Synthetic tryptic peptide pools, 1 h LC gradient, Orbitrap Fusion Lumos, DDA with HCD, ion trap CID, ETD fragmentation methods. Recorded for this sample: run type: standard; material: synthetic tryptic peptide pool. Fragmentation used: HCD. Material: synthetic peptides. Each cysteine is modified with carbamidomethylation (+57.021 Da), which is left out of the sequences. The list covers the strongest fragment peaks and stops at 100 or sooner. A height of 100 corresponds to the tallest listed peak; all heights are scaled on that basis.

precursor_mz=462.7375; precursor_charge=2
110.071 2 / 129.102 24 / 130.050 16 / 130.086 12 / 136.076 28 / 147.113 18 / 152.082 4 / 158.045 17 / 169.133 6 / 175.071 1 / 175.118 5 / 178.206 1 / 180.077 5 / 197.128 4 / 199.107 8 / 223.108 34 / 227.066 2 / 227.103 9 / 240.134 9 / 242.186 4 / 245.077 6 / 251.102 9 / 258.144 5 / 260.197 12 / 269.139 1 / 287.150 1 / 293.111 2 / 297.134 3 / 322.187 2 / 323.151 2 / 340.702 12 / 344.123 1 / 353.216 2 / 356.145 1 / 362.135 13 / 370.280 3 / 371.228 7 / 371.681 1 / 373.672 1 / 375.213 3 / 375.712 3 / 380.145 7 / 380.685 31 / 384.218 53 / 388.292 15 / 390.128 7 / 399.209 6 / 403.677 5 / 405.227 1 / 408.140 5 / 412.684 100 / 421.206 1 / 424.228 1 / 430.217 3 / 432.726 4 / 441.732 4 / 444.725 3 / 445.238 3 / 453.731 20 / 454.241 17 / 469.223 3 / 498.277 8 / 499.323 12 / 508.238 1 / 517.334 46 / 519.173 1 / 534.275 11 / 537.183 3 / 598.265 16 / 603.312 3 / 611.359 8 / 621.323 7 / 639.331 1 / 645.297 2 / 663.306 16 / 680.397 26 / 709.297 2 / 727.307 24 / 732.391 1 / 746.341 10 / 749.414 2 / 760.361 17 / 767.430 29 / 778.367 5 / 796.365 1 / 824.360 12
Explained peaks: y(1) +K = 147.113, y(2) +L = 260.197, y(3) +K = 388.292, y(4) +E = 517.334, y(5) +Y = 680.397, y(5)²⁺ = 340.702, y(6) +S = 767.430, y(6)²⁺ = 384.218, b(1) +(+42.01)-D = 158.045, b(2) +S = 245.077, b(3) +Y = 408.140, b(4) +E = 537.183, b(6) +KL = 778.367, y(1)-H2O = 129.102, y(1)-NH3 = 130.086, y(2)-H2O = 242.186, y(3)-H2O = 370.280, y(4)-H2O = 499.323, y(6)-H2O = 749.414, y(6)-H2O²⁺ = 375.213, b(2)-H2O = 227.066, b(3)-H2O = 390.128, b(4)-H2O = 519.173, a(1) = 130.050, a(3) = 380.145, p-H2O²⁺ = 453.731, internal SY-CO = 223.108, internal EK-H2O = 240.134, internal SY = 251.102, internal EK = 258.144, internal YE = 293.111, internal EKL-H2O = 353.216, internal EKL = 371.228, internal YEK = 421.206, internal SYEK = 508.238, Y immonium = 136.076
First choice: (+42.01)-DSYEKLK, 90%
Calculated monoisotopic mass: 923.4600 Da; Error: +0.5 ppm; Matched intensity: 54%; Observed mass: 923.460 Da